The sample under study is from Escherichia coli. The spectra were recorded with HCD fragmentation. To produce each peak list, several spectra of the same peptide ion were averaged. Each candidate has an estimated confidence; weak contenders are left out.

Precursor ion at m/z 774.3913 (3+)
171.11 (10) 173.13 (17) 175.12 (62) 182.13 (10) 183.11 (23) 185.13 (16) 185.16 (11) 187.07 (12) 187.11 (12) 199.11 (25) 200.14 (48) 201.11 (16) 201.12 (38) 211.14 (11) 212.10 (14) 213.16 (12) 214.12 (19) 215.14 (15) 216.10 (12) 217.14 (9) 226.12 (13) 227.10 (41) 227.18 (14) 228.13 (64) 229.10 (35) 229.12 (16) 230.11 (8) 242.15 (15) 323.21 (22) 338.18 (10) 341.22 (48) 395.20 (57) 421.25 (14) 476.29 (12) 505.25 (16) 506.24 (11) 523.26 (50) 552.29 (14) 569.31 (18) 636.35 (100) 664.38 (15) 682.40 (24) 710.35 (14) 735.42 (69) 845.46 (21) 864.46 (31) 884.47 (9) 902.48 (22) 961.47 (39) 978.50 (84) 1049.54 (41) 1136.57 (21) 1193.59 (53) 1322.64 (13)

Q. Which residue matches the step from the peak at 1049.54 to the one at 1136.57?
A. The spacing of 87.03 matches serine (S), whose residue mass is 87.03.

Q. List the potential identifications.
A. {"QVLPMLYGPEGSANEVLQGYR": "very strong"}

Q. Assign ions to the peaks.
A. 175.12 (y1) | 338.18 (y2) | 395.20 (y3) | 523.26 (y4) | 636.35 (y5) | 735.42 (y6) | 864.46 (y7) | 978.50 (y8) | 1049.54 (y9) | 1136.57 (y10) | 1193.59 (y11) | 1322.64 (y12) | 710.35 (y13^2) | 228.13 (b2) | 341.22 (b3) | 569.31 (b5) | 682.40 (b6) | 845.46 (b7) | 902.48 (b8) | 505.25 (y4-H2O) | 506.24 (y4-NH3) | 961.47 (y8-NH3) | 323.21 (b3-H2O) | 421.25 (b4-NH3) | 552.29 (b5-NH3) | 664.38 (b6-H2O) | 884.47 (b8-H2O) | 200.14 (a2) | 185.16 (VL-CO internal) | 187.07 (EG internal) | 199.11 (PE-CO internal) | 201.11 (PM-CO internal) | 201.12 (EV-CO internal) | 211.14 (LP internal) | 213.16 (VL internal) | 216.10 (GSA internal) | 227.10 (PE internal) | 229.10 (PM internal) | 229.12 (EV internal) | 242.15 (LQ internal)

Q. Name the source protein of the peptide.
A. Cell division protein FtsQ (ftsQ, P06136), residues 155 to 175.

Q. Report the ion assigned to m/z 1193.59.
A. The identity of the m/z 1193.59 peak is y11: the last 11 residues (GSANEVLQGYR), charge 1+.

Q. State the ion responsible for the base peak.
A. The peak at m/z 636.35 is y5: the last 5 residues (LQGYR), charge 1+.

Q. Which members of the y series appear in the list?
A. y1, y2, y3, y4, y5, y6, y7, y8, y9, y10, y11, y12 and y13.